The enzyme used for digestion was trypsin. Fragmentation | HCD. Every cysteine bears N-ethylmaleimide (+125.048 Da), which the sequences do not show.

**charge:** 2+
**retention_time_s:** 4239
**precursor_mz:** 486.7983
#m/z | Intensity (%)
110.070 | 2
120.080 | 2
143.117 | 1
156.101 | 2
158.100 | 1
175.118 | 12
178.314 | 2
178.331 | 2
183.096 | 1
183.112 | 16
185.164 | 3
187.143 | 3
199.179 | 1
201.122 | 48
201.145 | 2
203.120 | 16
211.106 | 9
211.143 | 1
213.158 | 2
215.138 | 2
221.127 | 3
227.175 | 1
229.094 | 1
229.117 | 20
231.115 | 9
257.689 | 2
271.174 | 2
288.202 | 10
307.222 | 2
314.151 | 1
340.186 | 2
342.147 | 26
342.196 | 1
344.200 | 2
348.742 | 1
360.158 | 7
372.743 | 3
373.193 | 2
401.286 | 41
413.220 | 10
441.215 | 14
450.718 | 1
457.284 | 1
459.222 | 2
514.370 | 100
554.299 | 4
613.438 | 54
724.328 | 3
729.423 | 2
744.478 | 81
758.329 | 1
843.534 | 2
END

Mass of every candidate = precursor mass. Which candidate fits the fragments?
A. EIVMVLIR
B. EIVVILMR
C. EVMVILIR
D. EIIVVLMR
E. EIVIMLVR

The answer is EVMVILIR, option C.

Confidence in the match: 0.99
Annotated peaks:
y1 175.118
y2 288.202
y3 401.286
y4 514.370
y4++ 257.689
y5 613.438
y5++ 307.222
y6 744.478
y6++ 372.743
b2 229.117
b3 360.158
b4 459.222
y2-NH3 271.174
b2-H2O 211.106
b3-H2O 342.147
b4-H2O 441.215
b5-H2O 554.299
a2 201.122
internal VI-CO 185.164
internal IL-CO 199.179
internal VM-CO 203.120
internal VI 213.158
internal IL 227.175
internal VM 231.115
internal MVI 344.200
internal MVIL 457.284